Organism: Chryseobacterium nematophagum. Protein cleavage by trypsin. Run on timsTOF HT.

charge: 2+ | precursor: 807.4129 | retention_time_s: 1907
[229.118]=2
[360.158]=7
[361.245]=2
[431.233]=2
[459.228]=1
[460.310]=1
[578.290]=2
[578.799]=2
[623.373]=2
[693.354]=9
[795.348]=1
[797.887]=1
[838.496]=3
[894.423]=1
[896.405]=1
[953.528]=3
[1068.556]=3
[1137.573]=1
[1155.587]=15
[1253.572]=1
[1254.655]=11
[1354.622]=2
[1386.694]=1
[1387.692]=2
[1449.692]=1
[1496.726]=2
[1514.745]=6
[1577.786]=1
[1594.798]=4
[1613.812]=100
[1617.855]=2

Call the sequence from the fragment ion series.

Precursor at m/z 807.4129 and 2+, hence neutral mass 1612.811 Da.

The y ladder begins at 19.018 (water plus a proton) and is read from the C-terminus:
y? 361.245: +342.227 = a gap (residues unknown)
y? 460.310: +99.065 = V
y? 623.373: +163.063 = Y
y? 838.496: +215.123 = maybe K + S; order not shown
y? 953.528: +115.032 = D
y? 1068.556: +115.028 = D
y? 1155.587: +87.031 = S
y? 1254.655: +99.068 = V
y? 1514.745: +260.090 = maybe E + M; order not shown
From the last y ion to the intact peptide (MH+): 99.07 = V

b series read N-terminus first; origin at a proton (1.007):
b2 229.118: +228.111 = maybe D + L/I, or E + V, or M + P; order not shown
b3 360.158: +131.040 = M
b4 459.228: +99.070 = V
b? 1253.572: +794.344 = a gap (residues unknown)
b? 1354.622: +101.050 = T
Taking water and the last b ion from MH+ leaves 241.19 = maybe K + L/I; order not shown

Between the cleavages of b 229.118 and y 1514.745, by the precursor mass: 129.04 = E

From these steps alone: VEMVSDD{215.123}YVT{241.19}.

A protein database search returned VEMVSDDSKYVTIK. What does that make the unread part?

215.123: SK, 215.127 by calculation
241.19: IK, 241.179 by calculation
The whole peptide comes to 1612.802 Da, against 1612.811 measured.

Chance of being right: 99%
Peaks accounted for: 229.12: b2 | 360.16: b3 | 361.25: y3 | 431.23: a4 | 459.23: b4 | 460.31: y4 | 578.29: y10²⁺ | 623.37: y5 | 693.35: y12²⁺ | 838.50: y7 | 953.53: y8 | 1068.56: y9 | 1137.57: y10-H2O | 1155.59: y10 | 1253.57: b11 | 1254.66: y11 | 1354.62: b12 | 1449.69: b13-H2O | 1496.73: y13-H2O | 1514.75: y13 | 1613.81: p